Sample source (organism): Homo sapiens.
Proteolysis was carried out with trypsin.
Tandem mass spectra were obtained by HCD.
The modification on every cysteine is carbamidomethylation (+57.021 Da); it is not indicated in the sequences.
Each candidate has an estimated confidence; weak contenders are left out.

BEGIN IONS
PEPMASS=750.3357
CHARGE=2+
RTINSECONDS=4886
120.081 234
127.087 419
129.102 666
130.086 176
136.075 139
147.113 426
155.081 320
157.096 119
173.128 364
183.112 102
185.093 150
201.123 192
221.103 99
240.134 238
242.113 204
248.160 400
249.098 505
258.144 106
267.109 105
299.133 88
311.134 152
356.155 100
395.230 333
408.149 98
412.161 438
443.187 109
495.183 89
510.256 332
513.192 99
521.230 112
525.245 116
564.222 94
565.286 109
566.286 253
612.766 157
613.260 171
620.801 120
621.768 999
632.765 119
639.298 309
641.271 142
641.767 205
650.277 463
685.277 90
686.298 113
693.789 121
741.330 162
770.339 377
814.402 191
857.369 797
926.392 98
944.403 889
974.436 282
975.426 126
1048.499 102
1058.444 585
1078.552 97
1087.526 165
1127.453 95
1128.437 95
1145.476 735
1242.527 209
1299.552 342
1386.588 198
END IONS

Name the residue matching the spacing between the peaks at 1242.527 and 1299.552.
The residue matching the gap of 57.025 is glycine (G), residue mass 57.021.

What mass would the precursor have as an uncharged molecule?
1498.657 Da. Working: subtract the proton mass 1.00728 from the m/z, then multiply by 2.

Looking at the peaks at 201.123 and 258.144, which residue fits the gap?
The residue matching the gap of 57.021 is glycine (G), residue mass 57.021.

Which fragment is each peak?
621.768 y11^2 | 944.403 y8 | 857.369 y7 | 1145.476 y10 | 129.102 y1-H2O | 1058.444 y9 | 650.277 y12^2 | 147.113 y1 | 127.087 internal GP-CO | 248.160 y2 | 770.339 y6 | 173.128 a2 | 1299.552 y12 | 395.230 y3 | 510.256 y4 | 155.081 internal GP | 639.298 y5 | 240.134 b3-H2O | 120.081 immonium F | 1242.527 y11 | 641.767 y12-NH3^2 | 242.113 internal SGP | 1386.588 y13 | 201.123 b2 | 130.086 y1-NH3 | 613.260 y11-NH3^2 | 741.330 precursor-H2O^2 | 612.766 y11-H2O^2 | 185.093 internal PS | 641.271 y12-H2O^2 | 693.789 y13^2 | 157.096 internal PS-CO | 258.144 b3 | 183.112 b2-H2O | 356.155 internal GPSN | 926.392 y8-H2O | 685.277 y13-NH3^2 | 299.133 internal PSN

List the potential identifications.
LSGPSNSSMEDFTK
Confidence: 99%

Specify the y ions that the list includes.
y1, y2, y3, y4, y5, y6, y7, y8, y9, y10, y11, y12 and y13.

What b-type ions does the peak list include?
b2 and b3.

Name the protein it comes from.
Ras GTPase-activating protein nGAP (RASAL2, Q9UJF2), residues 823 to 836.

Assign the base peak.
m/z 621.768 = y11^2; the last 11 residues (PSNSSMEDFTK), charge 2+.